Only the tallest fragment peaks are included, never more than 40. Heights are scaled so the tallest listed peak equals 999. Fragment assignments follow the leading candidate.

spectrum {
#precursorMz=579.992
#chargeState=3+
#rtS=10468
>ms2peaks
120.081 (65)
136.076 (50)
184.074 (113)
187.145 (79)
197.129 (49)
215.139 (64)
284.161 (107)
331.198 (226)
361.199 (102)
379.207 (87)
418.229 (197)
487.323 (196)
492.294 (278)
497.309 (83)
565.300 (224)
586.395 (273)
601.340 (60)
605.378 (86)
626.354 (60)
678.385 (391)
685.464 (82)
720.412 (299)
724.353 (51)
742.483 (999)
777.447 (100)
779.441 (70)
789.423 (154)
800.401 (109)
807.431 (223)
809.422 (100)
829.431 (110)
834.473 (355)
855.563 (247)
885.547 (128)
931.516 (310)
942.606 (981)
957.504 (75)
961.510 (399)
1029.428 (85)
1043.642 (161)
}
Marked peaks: y3 at 331.198; y4 at 418.229; y5 at 565.300; y6 at 678.385; y7 at 777.447; y8 at 834.473; y9 at 931.516; b3 at 379.207; b4 at 492.294; b5 at 605.378; b6 at 720.412; b7 at 807.431; b9 at 961.510; b3-H2O at 361.199; b7-H2O at 789.423; a7 at 779.441; Imm-F at 120.081
Candidate: HIQLIDSPGVLFSPSK - confident
Modified residues: none
Chemical formula: C80H128N20O23
Explained intensity: 46%
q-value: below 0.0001
Precursor neutral mass: 1736.954 Da
Stretches of unproven order: H1-Q3, P14-K16
Further peaks fit a co-eluting peptide: LTSLGVVGALVK (2+), giving b2 at 215.139; y5 at 487.323; y6 at 586.395; y7 at 685.464; y8 at 742.483; y9 at 855.563; y11 at 1043.642

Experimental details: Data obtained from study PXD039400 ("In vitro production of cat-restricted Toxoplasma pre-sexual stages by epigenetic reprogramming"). Organisms in this study: Homo sapiens and Toxoplasma gondii RH. Recorded for this sample: strain: RH AP2XII-1 mAID / AP2XI-2 mAID; material: infected human foreskin fibroblast cells; genotype: AP2XII-1 and AP2XI-2 conditional double knockdown (auxin-inducible degron); treatment: indole-3-acetic acid (AP2 depletion); time: 48 h; medium: DMEM with 10% fetal bovine serum. Proteolysis was carried out with trypsin. Acquired on Q Exactive HF.